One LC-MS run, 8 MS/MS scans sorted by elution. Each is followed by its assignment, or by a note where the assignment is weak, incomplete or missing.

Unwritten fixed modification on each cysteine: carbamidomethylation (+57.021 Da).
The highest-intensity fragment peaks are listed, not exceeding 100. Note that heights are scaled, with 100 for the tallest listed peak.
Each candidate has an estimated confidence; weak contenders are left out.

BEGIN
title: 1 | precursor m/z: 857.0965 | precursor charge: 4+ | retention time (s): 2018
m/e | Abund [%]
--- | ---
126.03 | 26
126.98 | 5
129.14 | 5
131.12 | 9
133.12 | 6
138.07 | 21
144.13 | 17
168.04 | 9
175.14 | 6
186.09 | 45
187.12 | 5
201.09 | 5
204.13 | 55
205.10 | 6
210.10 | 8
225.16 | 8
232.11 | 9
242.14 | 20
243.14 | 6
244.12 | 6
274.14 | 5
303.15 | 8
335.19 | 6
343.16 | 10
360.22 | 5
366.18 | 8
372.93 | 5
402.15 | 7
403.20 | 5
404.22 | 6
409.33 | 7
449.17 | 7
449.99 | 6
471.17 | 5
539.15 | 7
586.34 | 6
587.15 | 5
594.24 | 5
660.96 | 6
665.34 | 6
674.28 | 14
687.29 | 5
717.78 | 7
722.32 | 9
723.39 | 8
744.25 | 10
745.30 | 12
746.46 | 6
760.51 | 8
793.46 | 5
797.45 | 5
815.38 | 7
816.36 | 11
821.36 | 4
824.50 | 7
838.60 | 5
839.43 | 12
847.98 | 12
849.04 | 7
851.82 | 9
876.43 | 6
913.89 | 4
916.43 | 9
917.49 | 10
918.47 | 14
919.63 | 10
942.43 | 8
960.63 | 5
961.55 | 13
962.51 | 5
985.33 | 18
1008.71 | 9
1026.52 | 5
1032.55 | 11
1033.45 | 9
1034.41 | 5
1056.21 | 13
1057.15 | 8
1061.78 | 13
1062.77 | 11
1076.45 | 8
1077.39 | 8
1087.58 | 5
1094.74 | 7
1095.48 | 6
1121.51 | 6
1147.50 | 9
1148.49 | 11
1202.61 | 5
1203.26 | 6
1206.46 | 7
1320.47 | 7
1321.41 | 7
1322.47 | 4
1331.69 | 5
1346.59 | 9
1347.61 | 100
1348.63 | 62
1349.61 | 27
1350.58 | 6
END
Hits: {"IQCAAGYEQSEHNVCQDIDECTAGTHN(deam)CR with an M+1 precursor": "55%", "IQCAAGYEQSEHN(deam)VCQDIDECTAGTHN(deam)CR": "10%", "IQCAAGYEQSEHN(deam)VCQ(deam)DIDECTAGTHNCR": "5%", "IQCAAGYEQSEHNVCQ(deam)DIDECTAGTHN(deam)CR": "5%"}
Measured neutral mass: 3424.357 Da (M+1 peak)
Fragment assignments, assuming the first:
y2(2+)	168.04
y1	175.14
b2-NH3	225.16
b2	242.14
y2	335.19
b3	402.15
y6	745.30
y6 iso1	746.46
y7	816.36
y14(2+)	839.43
b8-NH3	876.43
y8	917.49
y26(3+)	1008.71
y27(3+)	1061.78
y9	1077.39
y20(2+)	1202.61
y10	1206.46
a12	1346.59

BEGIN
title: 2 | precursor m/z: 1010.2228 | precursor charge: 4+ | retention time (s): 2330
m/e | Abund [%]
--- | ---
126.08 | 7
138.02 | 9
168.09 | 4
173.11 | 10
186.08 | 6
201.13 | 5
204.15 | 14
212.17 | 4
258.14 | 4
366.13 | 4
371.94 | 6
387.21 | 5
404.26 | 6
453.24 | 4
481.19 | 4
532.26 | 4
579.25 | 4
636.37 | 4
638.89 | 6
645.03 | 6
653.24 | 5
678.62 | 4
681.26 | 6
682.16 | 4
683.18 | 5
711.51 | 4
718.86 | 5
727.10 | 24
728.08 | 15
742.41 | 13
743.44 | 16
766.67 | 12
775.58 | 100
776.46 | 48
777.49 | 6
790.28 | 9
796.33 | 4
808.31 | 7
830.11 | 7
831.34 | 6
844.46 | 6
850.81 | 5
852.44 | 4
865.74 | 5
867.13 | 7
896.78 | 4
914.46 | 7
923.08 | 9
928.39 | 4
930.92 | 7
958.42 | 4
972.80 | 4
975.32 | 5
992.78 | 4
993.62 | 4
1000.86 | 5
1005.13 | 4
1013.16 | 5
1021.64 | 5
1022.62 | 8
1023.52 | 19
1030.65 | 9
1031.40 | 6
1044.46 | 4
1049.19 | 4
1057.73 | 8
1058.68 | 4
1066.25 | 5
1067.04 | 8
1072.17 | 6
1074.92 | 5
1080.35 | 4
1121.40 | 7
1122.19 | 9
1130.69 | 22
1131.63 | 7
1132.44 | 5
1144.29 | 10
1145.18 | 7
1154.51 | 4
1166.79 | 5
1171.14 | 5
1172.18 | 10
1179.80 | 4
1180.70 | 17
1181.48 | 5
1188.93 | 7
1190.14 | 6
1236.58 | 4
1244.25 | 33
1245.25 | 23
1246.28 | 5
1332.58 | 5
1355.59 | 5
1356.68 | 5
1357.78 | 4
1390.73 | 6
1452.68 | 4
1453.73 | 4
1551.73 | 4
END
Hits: {"SLPMDHPDSSQHGPPFEGQ(deam)SQVQPPPSQEATPLQQEK with an M+1 precursor": "45%", "SLPMDHPDSSQHGPPFEGQSQVQPPPSQ(deam)EATPLQQEK with an M+1 precursor": "45%"}
Measured neutral mass: 4036.862 Da (M+1 peak)
Fragment assignments, assuming the first:
a2	173.11
b2	201.13
y3-NH3	387.21
y3	404.26
y4	532.26
b6	681.26
y13(2+)	727.10
y6	742.41
y14(2+)	775.58
y8	914.46
b19(2+)	1023.52
b20(2+)	1067.04
b21-H2O(2+)	1122.19
b21(2+)	1130.69
b22(2+)	1180.70
b23(2+)	1244.25
b12	1332.58
y12	1355.59
y12 iso1	1356.68
y13	1452.68
y13 iso1	1453.73

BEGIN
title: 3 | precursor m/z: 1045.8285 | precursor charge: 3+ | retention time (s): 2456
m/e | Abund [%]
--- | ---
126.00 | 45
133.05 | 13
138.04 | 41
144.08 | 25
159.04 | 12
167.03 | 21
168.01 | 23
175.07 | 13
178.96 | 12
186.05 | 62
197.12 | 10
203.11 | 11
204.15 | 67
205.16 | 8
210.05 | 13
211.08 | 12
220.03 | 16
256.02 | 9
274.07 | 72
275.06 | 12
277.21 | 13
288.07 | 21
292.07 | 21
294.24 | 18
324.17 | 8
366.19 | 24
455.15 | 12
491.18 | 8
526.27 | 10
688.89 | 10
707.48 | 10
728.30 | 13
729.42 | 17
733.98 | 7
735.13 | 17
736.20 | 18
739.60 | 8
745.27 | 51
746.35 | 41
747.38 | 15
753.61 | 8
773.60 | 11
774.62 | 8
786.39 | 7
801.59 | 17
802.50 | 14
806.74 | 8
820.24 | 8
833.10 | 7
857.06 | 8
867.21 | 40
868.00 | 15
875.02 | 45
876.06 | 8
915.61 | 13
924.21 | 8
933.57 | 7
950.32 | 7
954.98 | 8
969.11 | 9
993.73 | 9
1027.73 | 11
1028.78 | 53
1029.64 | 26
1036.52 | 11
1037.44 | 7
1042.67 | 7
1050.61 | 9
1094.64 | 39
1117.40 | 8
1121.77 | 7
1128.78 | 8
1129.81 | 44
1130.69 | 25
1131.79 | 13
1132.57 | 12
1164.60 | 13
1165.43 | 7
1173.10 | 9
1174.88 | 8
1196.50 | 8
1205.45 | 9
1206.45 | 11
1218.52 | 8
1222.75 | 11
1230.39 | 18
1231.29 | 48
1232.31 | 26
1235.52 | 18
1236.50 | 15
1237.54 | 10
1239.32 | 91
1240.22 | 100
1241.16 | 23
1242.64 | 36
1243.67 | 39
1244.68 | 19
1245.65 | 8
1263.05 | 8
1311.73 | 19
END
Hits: {"GETGFQGKTGPPGPPGVVGPQ(deam)GPTGETGPMGER with an M+1 precursor": "15%", "GETGFQGKTGPPGPPGVVGPQGPTGETGPMGER with an M+2 precursor": "10%", "GETGFQ(deam)GKTGPPGPPGVVGPQGPTGETGPMGER with an M+1 precursor": "10%"}
The extra dalton could be deamidation or an isotope peak.
Measured neutral mass: 3134.464 Da (M+1 peak)
Fragment assignments, assuming the first:
a2	159.04
y1	175.07
b3	288.07
y7-H2O	729.42
y26(3+)	820.24
y9	933.57
b22-H2O(2+)	993.73
b25(2+)	1129.81
b13-H2O	1196.50
b14	1311.73

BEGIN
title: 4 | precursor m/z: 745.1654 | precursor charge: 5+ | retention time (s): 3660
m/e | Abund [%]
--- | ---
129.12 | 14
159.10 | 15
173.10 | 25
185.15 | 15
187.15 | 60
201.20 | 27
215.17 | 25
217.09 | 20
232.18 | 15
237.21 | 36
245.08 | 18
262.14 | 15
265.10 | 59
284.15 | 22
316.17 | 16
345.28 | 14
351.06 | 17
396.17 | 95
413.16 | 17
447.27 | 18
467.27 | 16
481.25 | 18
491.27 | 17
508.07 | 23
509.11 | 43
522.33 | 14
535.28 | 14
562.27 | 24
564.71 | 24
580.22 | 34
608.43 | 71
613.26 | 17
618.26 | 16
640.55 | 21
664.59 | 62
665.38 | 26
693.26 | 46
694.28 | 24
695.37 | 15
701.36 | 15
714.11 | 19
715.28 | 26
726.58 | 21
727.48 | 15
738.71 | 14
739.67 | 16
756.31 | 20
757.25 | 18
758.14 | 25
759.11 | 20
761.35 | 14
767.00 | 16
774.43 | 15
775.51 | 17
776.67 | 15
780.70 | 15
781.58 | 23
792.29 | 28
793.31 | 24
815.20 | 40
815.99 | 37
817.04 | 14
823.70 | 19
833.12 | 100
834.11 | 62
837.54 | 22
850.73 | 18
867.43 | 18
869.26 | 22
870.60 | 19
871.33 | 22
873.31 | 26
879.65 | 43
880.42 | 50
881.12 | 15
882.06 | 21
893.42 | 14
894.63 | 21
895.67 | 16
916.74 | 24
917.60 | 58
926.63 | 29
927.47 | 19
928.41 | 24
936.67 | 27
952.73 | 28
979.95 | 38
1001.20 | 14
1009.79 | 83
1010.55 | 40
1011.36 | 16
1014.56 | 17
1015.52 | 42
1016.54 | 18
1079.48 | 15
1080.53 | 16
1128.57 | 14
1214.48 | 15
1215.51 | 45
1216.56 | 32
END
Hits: not identified
Measured neutral mass: 3720.791 Da

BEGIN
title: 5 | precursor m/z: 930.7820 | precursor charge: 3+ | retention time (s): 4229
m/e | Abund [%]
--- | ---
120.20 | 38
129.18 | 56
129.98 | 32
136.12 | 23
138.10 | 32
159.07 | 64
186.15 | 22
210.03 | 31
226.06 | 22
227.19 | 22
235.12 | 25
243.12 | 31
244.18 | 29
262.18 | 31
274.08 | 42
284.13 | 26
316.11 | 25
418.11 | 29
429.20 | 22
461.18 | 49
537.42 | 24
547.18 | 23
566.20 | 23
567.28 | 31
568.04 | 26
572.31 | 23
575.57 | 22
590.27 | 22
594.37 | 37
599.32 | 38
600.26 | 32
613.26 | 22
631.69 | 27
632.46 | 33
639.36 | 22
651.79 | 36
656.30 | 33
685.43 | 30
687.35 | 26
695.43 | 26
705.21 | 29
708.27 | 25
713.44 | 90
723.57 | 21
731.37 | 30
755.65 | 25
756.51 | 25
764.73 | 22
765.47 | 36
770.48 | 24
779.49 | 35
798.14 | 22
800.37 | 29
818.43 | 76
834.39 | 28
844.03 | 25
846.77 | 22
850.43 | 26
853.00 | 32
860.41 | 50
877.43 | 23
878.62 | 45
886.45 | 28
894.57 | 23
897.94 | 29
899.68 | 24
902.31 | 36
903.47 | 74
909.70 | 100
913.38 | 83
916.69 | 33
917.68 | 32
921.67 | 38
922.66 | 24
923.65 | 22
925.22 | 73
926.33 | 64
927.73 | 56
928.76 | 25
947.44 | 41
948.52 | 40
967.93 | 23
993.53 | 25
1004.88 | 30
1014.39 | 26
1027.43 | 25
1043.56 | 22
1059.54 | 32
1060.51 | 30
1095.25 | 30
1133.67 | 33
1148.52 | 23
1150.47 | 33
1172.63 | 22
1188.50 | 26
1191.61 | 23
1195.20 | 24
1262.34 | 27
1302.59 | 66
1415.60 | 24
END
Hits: {"SMGGKEDLIW(ox)ELLNQ(deam)AQEHFGKDK": "45%", "SM(ox)GGKEDLIWELLNQAQ(deam)EHFGKDK": "30%", "SM(ox)GGKEDLIWELLNQ(deam)AQEHFGKDK": "20%"}
Positional isomers that this scan does not fully resolve.
Measured neutral mass: 2789.324 Da
Fragment assignments, assuming the first:
imm(F)	120.20
y2	262.18
y4-H2O	429.20
b5	461.18
b10(2+)	567.28
b6-H2O	572.31
b6	590.27
y5	594.37
b11(2+)	631.69
y11(2+)	651.79
b7-H2O	687.35
b7	705.21
y12(2+)	708.27
y6	731.37
y13(2+)	764.73
b8-H2O	800.37
b8	818.43
b22(3+)	844.03
y7	860.41
y17(2+)	1043.56
y9	1059.54
b20(2+)	1172.63
y10	1188.50
y11	1302.59
y12	1415.60

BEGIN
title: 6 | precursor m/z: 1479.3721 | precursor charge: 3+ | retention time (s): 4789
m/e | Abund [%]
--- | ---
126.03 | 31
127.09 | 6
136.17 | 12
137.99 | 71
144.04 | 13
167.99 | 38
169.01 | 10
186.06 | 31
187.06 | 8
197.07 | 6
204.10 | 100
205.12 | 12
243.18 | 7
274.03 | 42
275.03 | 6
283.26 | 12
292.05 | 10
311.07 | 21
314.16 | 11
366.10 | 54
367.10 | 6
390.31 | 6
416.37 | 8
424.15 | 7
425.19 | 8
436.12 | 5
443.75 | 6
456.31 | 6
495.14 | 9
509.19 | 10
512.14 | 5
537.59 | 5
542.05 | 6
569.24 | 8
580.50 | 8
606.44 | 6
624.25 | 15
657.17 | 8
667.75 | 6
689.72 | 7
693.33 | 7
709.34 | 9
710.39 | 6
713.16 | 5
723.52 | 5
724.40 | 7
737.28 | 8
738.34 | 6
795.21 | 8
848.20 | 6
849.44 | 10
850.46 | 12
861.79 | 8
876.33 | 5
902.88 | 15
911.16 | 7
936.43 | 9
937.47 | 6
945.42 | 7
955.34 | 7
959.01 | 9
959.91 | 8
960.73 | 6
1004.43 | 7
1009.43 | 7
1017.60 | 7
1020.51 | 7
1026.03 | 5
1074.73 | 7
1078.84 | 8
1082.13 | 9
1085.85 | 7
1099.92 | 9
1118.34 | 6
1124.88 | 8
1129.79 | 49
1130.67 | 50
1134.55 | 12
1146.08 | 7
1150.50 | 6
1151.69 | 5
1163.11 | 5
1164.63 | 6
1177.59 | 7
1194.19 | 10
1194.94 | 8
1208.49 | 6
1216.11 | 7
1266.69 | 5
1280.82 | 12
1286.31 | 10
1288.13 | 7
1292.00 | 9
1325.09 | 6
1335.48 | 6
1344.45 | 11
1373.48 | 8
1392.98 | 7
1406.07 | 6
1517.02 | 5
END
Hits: {"YFLAELLSEPNQTENDALEPEDLSQAAEQDEMRLELQR with an M+1 precursor": "95%"}
PTMs: none
Formula: C189H296N50O71S
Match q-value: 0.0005
Measured neutral mass: 4435.094 Da (M+1 peak)
Fragment assignments:
imm(Y)	136.17
a2	283.26
b2	311.07
y3	416.37
b3	424.15
b4	495.14
b5	624.25
a6	709.34
b6	737.28
b7	850.46
y15(2+)	902.88
y7	945.42
y16(2+)	959.01
y19(2+)	1129.79
y20(2+)	1194.19
y22(2+)	1286.31

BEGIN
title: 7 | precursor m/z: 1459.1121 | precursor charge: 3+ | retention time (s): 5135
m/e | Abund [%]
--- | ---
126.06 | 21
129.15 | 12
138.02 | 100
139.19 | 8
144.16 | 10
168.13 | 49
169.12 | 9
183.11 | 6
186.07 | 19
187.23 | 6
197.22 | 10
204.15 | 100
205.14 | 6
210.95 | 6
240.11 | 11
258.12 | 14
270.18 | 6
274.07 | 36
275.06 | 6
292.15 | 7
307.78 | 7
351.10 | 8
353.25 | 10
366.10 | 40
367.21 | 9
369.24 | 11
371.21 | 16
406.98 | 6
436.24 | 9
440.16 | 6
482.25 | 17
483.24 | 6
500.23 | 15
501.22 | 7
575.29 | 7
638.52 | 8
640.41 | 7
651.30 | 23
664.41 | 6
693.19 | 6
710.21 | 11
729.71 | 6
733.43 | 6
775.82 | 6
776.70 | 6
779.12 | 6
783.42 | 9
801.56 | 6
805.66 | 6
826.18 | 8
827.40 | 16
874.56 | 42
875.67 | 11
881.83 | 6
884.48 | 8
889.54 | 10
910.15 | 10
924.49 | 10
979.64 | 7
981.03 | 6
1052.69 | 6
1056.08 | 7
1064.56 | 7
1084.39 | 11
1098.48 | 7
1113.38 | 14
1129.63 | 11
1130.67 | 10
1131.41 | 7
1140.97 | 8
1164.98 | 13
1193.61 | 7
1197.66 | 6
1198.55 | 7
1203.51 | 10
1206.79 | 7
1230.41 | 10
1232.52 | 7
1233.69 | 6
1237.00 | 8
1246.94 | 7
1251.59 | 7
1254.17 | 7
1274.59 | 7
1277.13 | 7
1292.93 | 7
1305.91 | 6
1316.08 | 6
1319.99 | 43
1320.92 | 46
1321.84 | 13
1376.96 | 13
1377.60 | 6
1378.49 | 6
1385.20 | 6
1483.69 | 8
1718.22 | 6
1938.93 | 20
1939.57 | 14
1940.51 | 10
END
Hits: {"EKLEPITLQSGQSLVLPCRPPIGLPPPIIFWMDNSFQR with an M+1 precursor": "70%"}
Measured neutral mass: 4374.314 Da (M+1 peak)
Fragment assignments:
b3(2+)	186.07
b2-H2O	240.11
b2	258.12
b3-H2O	353.25
b3	371.21
b4-H2O	482.25
b4	500.23
b4 iso1	501.22
y5	651.30
b6	710.21
a7	783.42
y13(2+)	826.18
y14(2+)	874.56
b8	924.49
b9	1052.69
y18(2+)	1064.56
y19(2+)	1113.38
y9	1230.41
y22(2+)	1319.99

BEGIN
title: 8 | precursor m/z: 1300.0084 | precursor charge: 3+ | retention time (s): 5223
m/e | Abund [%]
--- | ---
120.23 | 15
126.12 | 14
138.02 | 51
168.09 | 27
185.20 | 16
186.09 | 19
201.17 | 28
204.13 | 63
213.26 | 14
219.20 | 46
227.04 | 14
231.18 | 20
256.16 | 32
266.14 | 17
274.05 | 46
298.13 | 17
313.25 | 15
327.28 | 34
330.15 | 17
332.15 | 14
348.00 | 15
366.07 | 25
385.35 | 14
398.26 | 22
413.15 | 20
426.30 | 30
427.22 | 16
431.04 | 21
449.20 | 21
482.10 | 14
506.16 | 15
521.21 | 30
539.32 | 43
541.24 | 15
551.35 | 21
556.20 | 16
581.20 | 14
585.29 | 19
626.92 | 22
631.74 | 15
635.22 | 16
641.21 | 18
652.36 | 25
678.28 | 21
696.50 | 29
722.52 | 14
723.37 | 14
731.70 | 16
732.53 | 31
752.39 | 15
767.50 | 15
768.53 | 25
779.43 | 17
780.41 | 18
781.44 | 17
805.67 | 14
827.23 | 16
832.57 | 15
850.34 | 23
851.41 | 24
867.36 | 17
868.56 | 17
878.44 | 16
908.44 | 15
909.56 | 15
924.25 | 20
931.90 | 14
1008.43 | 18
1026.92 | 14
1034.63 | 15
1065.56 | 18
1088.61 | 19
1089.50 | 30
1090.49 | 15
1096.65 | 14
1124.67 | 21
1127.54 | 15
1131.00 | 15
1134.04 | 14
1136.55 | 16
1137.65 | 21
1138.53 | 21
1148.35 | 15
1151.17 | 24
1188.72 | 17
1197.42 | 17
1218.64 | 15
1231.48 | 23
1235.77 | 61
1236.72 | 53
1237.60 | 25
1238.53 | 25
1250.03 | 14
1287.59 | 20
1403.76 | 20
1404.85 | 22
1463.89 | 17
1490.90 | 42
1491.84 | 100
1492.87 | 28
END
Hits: {"ALAAVLLQALDRPASPPAPSGSQQGPEEEAAEALLTETV": "90%"}
PTMs: none
Formula: C169H277N45O60
Precursor mass error: +0.7 ppm
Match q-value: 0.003
Measured neutral mass: 3897.003 Da
Fragment assignments:
b2	185.20
y2-H2O	201.17
y2	219.20
b3	256.16
b4	327.28
y3-H2O	330.15
a5	398.26
b5	426.30
y4	449.20
b6	539.32
b12	1235.77
b12 iso1	1236.72
b14	1403.76
b15	1490.90

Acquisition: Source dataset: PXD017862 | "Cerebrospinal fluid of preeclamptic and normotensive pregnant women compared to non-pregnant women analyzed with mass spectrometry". The analysed material came from Homo sapiens. The study asks whether pregnancy-related proteins in cerebrospinal fluid are associated with preeclampsia. CSF collected at spinal anesthesia from preeclamptic women, normotensive pregnant women and non-pregnant women was compared by label-free proteomics. Sample conditions: material: cerebrospinal fluid. The proteins had been digested by trypsin. Note that the data were acquired on Orbitrap Fusion Lumos with HCD fragmentation. Fragment tolerance: 0.5 m/z.